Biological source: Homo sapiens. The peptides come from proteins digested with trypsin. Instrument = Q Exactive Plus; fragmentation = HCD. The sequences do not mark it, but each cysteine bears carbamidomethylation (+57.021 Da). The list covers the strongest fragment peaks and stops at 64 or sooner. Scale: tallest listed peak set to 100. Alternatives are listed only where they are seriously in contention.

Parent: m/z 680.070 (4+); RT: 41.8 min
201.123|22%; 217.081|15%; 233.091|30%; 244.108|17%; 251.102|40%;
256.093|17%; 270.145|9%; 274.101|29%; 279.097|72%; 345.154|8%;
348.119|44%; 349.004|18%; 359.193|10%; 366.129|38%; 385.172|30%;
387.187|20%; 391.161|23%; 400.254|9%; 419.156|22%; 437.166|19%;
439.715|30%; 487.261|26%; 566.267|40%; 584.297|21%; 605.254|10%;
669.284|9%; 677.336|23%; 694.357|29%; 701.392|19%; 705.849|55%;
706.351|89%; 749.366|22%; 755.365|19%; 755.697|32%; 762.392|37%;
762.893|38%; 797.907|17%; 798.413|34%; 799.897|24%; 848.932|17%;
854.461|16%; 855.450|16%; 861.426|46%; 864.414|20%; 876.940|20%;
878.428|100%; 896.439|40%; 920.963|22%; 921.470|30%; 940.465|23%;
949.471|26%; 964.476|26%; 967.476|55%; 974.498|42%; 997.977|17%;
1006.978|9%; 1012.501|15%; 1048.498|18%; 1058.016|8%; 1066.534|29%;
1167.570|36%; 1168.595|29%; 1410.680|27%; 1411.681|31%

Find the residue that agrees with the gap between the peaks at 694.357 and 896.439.
With a residue mass of 202.074, tryptophan (W) with oxidation matches the gap of 202.082.

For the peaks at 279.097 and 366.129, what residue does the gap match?
They sit 87.032 apart, and that matches serine (S) (residue mass 87.032).

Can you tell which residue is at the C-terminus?
Arginine (R).

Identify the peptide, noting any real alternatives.
- YDSAPATDGSGTALGWTVAW[Oxidation]KNNYR: 0.90

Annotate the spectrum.
y4 (566.27), y5 (694.36), y6 (896.44), y7 (967.48), y8 (1066.53), y9 (1167.57), y9^2+ (584.30), y10^2+ (677.34), y11 (1410.68), y11^2+ (705.85), y12^2+ (762.39), y13^2+ (797.91), y15^2+ (876.94), b2 (279.10), b3 (366.13), b4 (437.17), b6 (605.25), y17-NH3^2+ (940.47), y18-NH3^2+ (997.98), y19-NH3^2+ (1048.50), b3-H2O (348.12), b4-H2O (419.16), a2 (251.10), TV internal (201.12), TD internal (217.08), GW internal (244.11), DSA-H2O internal (256.09), PAT internal (270.15), DSA internal (274.10), GWT internal (345.15), PATD internal (385.17), y11^2+ 13C (706.35), y12^2+ 13C (762.89), y11 13C (1411.68)